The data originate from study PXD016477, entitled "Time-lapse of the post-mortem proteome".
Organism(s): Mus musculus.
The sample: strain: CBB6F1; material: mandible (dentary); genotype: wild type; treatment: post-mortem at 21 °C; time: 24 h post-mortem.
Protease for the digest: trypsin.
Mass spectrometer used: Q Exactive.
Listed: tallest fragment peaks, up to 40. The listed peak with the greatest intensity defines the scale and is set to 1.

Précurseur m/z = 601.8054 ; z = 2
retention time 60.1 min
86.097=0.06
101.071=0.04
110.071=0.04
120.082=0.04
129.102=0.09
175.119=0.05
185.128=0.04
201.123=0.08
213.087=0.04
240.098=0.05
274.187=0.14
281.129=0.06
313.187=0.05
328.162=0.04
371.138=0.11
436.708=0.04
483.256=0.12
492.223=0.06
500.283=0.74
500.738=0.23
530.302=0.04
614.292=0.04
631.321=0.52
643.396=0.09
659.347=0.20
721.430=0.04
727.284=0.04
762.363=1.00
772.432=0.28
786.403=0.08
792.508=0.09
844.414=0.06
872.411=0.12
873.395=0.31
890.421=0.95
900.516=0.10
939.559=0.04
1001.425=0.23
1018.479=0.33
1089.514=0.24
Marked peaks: 86.10: L/I immonium, 101.07: Q immonium, 175.12: y_1, 185.13: b_2, 274.19: y_2, 313.19: b_3, 328.16: AQQ internal, 436.71: y_7-H2O++, 483.26: y_4-NH3, 500.28: y_4, 500.74: y_8-H2O++, 614.29: y_5-NH3, 631.32: y_5, 762.36: y_6, 872.41: y_7-H2O, 873.40: y_7-NH3, 890.42: y_7, 1018.48: y_8, 1089.51: y_9
Best candidate: IAQQMMPEVR [0.99]
PTMs: none; Formula: C50H87N15O15S2; Calculated monoisotopic mass: 1201.5947 Da; Precursor error: +1.2 ppm; From protein: V-type proton ATPase subunit E 1 (Atp6v1e1, P50518); Protein's organism: Mus musculus; Observed mass: 1201.596 Da; Termini: one end was not made by the enzyme; Order taken from the database: P7-E8